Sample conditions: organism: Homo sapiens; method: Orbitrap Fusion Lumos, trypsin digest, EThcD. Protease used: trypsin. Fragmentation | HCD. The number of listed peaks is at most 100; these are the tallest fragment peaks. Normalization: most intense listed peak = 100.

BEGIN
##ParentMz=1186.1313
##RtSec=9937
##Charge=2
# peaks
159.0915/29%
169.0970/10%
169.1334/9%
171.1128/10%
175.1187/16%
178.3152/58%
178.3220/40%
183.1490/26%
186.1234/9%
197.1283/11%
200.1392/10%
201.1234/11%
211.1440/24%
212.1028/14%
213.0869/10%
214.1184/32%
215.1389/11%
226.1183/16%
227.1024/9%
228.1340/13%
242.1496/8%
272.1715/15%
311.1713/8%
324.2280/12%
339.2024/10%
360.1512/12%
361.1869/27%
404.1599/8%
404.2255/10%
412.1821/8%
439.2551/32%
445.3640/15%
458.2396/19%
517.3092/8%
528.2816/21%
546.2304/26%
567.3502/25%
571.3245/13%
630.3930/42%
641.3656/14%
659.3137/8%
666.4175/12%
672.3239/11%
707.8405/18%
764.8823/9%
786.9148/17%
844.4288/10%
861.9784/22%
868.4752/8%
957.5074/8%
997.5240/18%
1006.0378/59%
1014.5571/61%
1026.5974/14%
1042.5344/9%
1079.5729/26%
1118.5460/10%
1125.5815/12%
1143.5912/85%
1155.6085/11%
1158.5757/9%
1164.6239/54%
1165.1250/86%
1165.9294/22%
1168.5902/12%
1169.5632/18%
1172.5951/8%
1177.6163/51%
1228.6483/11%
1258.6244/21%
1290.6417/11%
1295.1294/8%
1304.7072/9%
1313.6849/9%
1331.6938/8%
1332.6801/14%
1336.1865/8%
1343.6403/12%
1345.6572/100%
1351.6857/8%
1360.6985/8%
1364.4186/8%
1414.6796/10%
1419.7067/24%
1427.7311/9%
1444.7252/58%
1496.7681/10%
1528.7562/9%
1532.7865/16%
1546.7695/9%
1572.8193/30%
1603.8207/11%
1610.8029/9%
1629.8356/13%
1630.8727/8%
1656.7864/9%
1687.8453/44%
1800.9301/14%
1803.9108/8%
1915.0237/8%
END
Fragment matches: y1 at 175.1187 | y3 at 404.2255 | y4 at 517.3092 | y5 at 630.3930 | y9 at 1014.5571 | y10 at 1143.5912 | y11 at 1258.6244 | y12 at 1345.6572 | y13 at 1444.7252 | y14 at 1572.8193 | y14 2+ at 786.9148 | y15 at 1687.8453 | y15 2+ at 844.4288 | y16 at 1800.9301 | y17 2+ at 957.5074 | y18 2+ at 1006.0378 | y19 2+ at 1079.5729 | b2 at 214.1184 | b3 at 361.1869 | b4 at 458.2396 | b5 at 571.3245 | b9 at 1026.5974 | b11 at 1228.6483 | y9-NH3 at 997.5240 | y10-H2O at 1125.5815 | a2 at 186.1234 | precursor-NH3 2+ at 1177.6163 | int(PL-CO) at 183.1490 | int(LT-H2O) at 197.1283 | int(PL) at 211.1440 | int(LT) at 215.1389 | int(EP) at 227.1024 | int(PLL) at 324.2280 | int(PLLD) at 439.2551 | int(PLLDK) at 567.3502 | int(PLLDKV) at 666.4175
Peptide call: [Carbamyl]-GIFPLLDKVSDEPTADLLTQR (prob. 45%); else [Carbamyl]-GLFPLLDKVSDEPTADLLTQR (prob. 45%); else something else (prob. 10%)
Leucine and isoleucine cannot be told apart here.